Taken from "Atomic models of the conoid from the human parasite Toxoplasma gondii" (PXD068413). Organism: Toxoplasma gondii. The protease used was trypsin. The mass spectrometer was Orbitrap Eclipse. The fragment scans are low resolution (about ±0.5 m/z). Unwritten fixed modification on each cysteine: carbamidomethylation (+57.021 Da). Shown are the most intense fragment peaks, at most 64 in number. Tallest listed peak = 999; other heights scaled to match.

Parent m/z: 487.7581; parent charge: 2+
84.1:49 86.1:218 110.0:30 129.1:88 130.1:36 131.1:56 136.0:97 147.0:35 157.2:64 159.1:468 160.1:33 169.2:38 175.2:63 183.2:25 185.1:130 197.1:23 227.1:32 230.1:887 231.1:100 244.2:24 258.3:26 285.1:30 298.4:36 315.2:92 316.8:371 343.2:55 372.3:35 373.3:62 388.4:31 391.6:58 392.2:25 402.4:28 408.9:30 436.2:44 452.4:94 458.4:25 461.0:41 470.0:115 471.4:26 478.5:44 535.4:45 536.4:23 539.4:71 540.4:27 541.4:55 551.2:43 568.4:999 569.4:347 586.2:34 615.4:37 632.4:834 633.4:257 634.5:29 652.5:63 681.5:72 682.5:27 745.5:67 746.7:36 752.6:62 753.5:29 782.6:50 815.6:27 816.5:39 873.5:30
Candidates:
* TGALPVNM(ox)R 99%
Modified residues: oxidation on M8; Elemental formula: C40H71N13O13S; Mass error: +0.1 ppm; Share of listed intensity explained: 53%; Bond coverage: 7 of 8; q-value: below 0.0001; From protein: Trypsin domain-containing protein (TGME49_262920, S8F4S0); Protein's organism: Toxoplasma gondii; Measured neutral mass: 973.502 Da; Order not shown by the fragments: N7-M8
Peak annotations:
86.1  immonium L/I
131.1  a2
157.2  y1-H2O
159.1  b2
175.2  y1
230.1  b3
315.2  a4
316.8  y5²⁺
343.2  b4
436.2  y3
535.4  y4
539.4  b6
540.4  b6 M+1
615.4  y5-NH3
632.4  y5
633.4  y5 M+1
745.5  y6
746.7  y6 M+1
816.5  y7
873.5  y8